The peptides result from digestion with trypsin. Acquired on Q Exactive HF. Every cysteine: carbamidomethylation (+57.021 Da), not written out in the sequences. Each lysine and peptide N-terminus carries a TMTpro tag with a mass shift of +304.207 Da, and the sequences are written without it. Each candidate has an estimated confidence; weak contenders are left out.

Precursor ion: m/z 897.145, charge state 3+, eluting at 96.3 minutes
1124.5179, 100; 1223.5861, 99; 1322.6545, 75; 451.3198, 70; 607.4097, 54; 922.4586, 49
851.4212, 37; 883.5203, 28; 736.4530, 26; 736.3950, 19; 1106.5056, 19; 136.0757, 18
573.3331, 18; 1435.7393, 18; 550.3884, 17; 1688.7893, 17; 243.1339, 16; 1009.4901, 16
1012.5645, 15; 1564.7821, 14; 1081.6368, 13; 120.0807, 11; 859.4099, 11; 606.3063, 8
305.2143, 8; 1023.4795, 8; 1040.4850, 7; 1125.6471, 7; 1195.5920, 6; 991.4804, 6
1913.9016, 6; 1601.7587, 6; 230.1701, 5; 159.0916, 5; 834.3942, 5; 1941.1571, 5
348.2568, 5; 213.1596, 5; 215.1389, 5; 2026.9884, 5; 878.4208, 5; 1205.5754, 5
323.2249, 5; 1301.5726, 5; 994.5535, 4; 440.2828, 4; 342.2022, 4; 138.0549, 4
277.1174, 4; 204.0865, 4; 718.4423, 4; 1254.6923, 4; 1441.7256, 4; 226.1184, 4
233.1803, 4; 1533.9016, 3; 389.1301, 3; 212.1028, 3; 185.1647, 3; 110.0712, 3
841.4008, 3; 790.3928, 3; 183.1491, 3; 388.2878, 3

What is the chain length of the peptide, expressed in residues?
19 residues long.

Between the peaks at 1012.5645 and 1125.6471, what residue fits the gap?
Here the gap is 113.0826, a match for leucine or isoleucine (L/I) with its residue mass of 113.0841.

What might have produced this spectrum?
  PGNYDASDVVLELEFEGVK [near certain]

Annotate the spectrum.
| m/z | ion |
|---|---|
| 120.0807 | Imm-F |
| 136.0757 | Imm-Y |
| 185.1647 | int(VL-CO) |
| 213.1596 | int(VL) |
| 215.1389 | int(LE-CO) |
| 243.1339 | int(LE) |
| 277.1174 | int(EF) |
| 305.2143 | whole tag |
| 342.2022 | int(VLE) |
| 389.1301 | int(DASD) |
| 451.3198 | y1 |
| 550.3884 | y2 |
| 573.3331 | b3 |
| 607.4097 | y3 |
| 718.4423 | y4-H2O |
| 736.3950 | b4 |
| 736.4530 | y4 |
| 834.3942 | b5-NH3 |
| 851.4212 | b5 |
| 883.5203 | y5 |
| 922.4586 | b6 |
| 991.4804 | b7-H2O |
| 994.5535 | y6-H2O |
| 1009.4901 | b7 |
| 1012.5645 | y6 |
| 1106.5056 | b8-H2O |
| 1124.5179 | b8 |
| 1125.6471 | y7 |
| 1195.5920 | a9 |
| 1205.5754 | b9-H2O |
| 1223.5861 | b9 |
| 1254.6923 | y8 |
| 1322.6545 | b10 |
| 1435.7393 | b11 |
| 1564.7821 | b12 |

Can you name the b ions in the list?
b3, b4, b5, b6, b7, b8, b9, b10, b11 and b12.